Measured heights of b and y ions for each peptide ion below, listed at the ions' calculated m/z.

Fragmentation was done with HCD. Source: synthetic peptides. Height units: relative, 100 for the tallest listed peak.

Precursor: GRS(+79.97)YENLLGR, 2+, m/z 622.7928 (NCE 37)
175.1190=86.0% [y1], 214.1299=57.0% [b2], 232.1404=69.0% [y2], 345.2245=44.0% [y3], 381.1282=16.0% [b3], 394.1422=2.0% [b6²⁺],
450.6842=3.0% [b7²⁺], 458.3085=32.0% [y4], 572.3515=100.0% [y5], 594.2820=4.0% [y9²⁺], 673.2341=12.0% [b5], 701.3940=64.0% [y6],
787.2770=33.0% [b6], 864.4574=100.0% [y7], 900.3611=22.0% [b7], 1013.4452=7.0% [b8], 1031.4558=6.0% [y8], 1070.4667=5.0% [b9]

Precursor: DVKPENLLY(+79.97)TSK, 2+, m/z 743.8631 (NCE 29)
147.1128=13.0% [y1], 215.1026=2.0% [b2], 234.1448=4.0% [y2], 335.1925=5.0% [y3], 343.1976=3.0% [b3], 572.7679=14.0% [y9²⁺],
578.2222=11.0% [y4], 636.8154=38.0% [y10²⁺], 686.3496=33.0% [y11²⁺], 691.3062=11.0% [y5], 796.4199=1.0% [b7], 804.3903=3.0% [y6],
909.5040=1.0% [b8], 918.4332=5.0% [y7], 1047.4758=3.0% [y8], 1144.5286=100.0% [y9], 1340.6134=5.0% [b11]

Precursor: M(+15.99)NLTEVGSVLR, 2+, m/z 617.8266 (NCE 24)
175.1190=6.0% [y1], 262.0856=53.0% [b2], 288.2030=6.0% [y2], 375.1697=64.0% [b3], 387.2714=4.0% [y3], 474.3035=7.0% [y4],
476.2173=15.0% [b4], 531.3250=54.0% [y5], 605.2599=9.0% [b5], 630.3933=36.0% [y6], 704.3284=8.0% [b6], 759.4359=39.0% [y7],
761.3498=1.0% [b7], 860.4836=100.0% [y8], 973.5677=28.0% [y9], 1087.6106=5.0% [y10]

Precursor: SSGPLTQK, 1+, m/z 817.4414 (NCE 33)
147.1128=26.0% [y1], 275.1714=27.0% [y2], 329.1456=20.0% [b4], 376.2191=100.0% [y3], 442.2296=14.0% [b5], 543.2773=19.0% [b6],
586.3559=44.0% [y5], 643.3774=60.0% [y6], 671.3359=11.0% [b7], 730.4094=9.0% [y7]